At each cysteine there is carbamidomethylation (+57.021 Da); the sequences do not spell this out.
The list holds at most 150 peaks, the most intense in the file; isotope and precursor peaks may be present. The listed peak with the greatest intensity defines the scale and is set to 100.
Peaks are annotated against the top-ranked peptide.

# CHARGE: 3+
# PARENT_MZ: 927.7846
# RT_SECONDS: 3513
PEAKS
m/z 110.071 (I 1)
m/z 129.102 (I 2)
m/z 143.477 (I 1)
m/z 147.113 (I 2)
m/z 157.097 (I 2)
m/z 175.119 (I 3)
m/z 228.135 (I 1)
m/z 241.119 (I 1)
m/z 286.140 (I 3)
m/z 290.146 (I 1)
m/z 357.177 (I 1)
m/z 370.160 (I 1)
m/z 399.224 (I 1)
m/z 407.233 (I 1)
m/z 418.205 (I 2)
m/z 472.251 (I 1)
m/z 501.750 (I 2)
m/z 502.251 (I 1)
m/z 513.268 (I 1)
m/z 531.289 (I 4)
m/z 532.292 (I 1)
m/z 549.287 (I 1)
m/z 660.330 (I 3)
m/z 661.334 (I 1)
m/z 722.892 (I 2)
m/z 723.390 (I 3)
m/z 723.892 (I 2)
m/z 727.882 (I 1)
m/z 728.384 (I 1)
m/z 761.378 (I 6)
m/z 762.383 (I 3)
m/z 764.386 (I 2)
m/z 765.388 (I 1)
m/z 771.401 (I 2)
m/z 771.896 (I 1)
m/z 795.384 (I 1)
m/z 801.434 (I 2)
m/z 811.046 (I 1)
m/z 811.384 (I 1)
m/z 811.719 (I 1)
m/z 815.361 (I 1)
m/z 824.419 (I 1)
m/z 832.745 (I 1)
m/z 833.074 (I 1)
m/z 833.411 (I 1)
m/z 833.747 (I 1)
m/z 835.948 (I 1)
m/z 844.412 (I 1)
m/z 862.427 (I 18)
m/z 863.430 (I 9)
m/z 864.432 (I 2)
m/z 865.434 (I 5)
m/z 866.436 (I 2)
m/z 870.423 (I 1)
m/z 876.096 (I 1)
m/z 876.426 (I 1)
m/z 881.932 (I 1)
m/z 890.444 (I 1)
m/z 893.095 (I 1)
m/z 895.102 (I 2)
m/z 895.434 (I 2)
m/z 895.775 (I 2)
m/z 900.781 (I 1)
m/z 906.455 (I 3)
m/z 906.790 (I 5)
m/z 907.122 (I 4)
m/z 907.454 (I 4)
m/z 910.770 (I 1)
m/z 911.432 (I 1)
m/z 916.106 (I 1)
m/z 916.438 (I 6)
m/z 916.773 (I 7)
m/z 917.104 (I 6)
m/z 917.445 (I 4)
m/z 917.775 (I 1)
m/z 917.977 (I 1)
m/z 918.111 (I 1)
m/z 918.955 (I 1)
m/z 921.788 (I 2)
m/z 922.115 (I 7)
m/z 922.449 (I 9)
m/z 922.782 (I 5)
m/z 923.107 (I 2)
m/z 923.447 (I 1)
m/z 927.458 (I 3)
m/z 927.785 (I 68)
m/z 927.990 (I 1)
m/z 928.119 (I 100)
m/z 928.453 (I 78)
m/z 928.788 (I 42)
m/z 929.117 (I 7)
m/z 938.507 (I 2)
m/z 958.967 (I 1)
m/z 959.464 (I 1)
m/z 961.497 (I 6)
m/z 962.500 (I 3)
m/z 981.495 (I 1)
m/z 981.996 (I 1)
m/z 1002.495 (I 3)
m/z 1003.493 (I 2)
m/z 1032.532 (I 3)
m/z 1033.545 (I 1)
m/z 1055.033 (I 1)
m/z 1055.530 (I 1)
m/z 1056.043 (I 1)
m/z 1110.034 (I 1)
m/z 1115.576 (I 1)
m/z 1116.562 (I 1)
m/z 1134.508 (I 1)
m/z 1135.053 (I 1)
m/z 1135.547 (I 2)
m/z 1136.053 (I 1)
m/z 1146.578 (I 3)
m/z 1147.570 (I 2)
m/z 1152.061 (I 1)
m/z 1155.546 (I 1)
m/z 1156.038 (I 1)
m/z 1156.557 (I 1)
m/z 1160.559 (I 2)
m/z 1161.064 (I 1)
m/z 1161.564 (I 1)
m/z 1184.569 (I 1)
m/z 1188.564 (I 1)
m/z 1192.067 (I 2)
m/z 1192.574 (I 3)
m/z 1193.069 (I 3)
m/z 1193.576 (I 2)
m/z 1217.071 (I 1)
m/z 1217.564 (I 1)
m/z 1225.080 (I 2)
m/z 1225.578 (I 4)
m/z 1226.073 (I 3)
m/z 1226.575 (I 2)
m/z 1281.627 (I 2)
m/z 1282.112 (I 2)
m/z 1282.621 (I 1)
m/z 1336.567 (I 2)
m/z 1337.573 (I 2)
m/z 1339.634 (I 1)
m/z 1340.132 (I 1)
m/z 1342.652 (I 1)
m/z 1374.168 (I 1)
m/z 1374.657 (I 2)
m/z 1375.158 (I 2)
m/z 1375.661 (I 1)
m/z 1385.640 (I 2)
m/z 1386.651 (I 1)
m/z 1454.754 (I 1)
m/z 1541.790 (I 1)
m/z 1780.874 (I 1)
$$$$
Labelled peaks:
m/z 147.11: y1
m/z 407.23: y3
m/z 764.39: y6
m/z 865.43: y7
m/z 1002.50: y8
m/z 501.75: y8++
m/z 1115.58: y9
m/z 1454.75: y12
m/z 727.88: y12++
m/z 1541.79: y13
m/z 771.40: y13++
m/z 981.50: y16++
m/z 1055.03: y17++
m/z 1135.05: y18++
m/z 1192.07: y19++
m/z 832.75: y20+++
m/z 157.10: b2
m/z 286.14: b3
m/z 399.22: b4
m/z 513.27: b5
m/z 890.44: b15++
m/z 958.97: b16++
m/z 801.43: y7-CH4SO
m/z 549.29: y9-H2O++
m/z 129.10: a2
m/z 906.46: p-CH4SO+++
m/z 921.79: p-H2O+++
m/z 922.12: p-NH3+++
m/z 927.79: p+++
m/z 357.18: int. ELN
m/z 110.07: imm(H)
m/z 502.25: y8++ iso1
m/z 728.38: y12++ iso1
m/z 765.39: y6 iso1
m/z 771.90: y13++ iso1
m/z 833.07: y20+++ iso1
m/z 833.41: y20+++ iso2
m/z 833.75: y20+++ iso3
m/z 866.44: y7 iso1
m/z 906.79: p-CH4SO+++ iso1
m/z 907.12: p-CH4SO+++ iso2
m/z 907.45: p-CH4SO+++ iso3
m/z 922.45: p-NH3+++ iso1
m/z 922.78: p-NH3+++ iso2
m/z 928.12: p+++ iso1
m/z 928.45: p+++ iso2
m/z 928.79: p+++ iso3
m/z 959.46: b16++ iso1
m/z 982.00: y16++ iso1
m/z 1003.49: y8 iso1
m/z 1055.53: y17++ iso1
m/z 1135.55: y18++ iso1
m/z 1136.05: y18++ iso2
m/z 1192.57: y19++ iso1
m/z 1193.07: y19++ iso2
m/z 1193.58: y19++ iso3
Assignment: VGELNCFEYKSPLEIHTIEDM[Oxidation]IK (prob. 0.99)
PTMs: oxidation on M21 | Molecular formula: C123H193N29O40S2 | Error: -2.9 ppm | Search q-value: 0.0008 | From protein: Condensin complex subunit dpy-26 (dpy-26, G5EGE9) | Residues: 67-89 | Neutral mass: 2780.332 Da | Residues whose order the peaks leave open: V1-G2, E8-K10, P12-E14, I18-D20, M21-I22

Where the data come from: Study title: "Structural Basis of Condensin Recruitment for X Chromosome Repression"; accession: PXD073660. Material from Caenorhabditis elegans was analysed. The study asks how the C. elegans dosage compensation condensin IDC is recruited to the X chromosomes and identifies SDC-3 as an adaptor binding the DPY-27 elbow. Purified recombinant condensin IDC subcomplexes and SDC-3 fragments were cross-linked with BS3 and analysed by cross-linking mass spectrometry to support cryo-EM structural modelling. The sample: treatment: BS3 cross-linking; dose: 0.5 mM BS3; extract: in-gel trypsin digest of cross-linked bands. Enzyme used for proteolysis: trypsin. What were the spectra measured on? Orbitrap Ascend.